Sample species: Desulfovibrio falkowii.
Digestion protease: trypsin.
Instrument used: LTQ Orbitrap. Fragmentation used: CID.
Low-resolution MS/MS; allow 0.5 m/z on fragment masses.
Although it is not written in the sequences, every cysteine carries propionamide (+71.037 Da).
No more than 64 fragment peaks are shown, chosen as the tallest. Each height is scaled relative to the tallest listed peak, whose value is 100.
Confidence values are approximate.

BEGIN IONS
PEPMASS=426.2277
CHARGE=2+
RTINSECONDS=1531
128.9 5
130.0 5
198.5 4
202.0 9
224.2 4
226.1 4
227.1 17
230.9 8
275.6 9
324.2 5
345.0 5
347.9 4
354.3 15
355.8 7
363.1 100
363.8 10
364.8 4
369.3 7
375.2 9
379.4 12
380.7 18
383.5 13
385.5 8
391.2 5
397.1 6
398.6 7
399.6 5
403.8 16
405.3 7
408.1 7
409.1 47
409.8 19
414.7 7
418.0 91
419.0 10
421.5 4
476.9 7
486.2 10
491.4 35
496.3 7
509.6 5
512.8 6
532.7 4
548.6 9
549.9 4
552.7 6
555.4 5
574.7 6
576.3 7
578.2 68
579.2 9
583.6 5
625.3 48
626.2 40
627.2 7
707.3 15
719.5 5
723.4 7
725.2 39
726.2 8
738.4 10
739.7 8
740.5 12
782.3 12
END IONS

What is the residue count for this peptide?
Length: 7 residues.

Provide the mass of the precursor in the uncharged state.
850.441 Da, from (m/z − 1.00728) × 2.

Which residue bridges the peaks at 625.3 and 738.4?
The interval measures 113.1 and matches leucine or isoleucine (L/I), residue mass 113.1.

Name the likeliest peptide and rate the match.
1) ILEYGEK, probable, 90%

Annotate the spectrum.
227.1 b2 | 418.0 precursor-NH3++ | 496.3 y4 | 576.3 b5 | 625.3 y5 | 738.4 y6

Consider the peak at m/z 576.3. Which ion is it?
For m/z 576.3, the assignment is b5: the first 5 residues (ILEYG), charge 1+.

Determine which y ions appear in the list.
y4, y5 and y6.

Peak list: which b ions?
b2 and b5.

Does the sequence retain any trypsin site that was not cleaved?
No, none.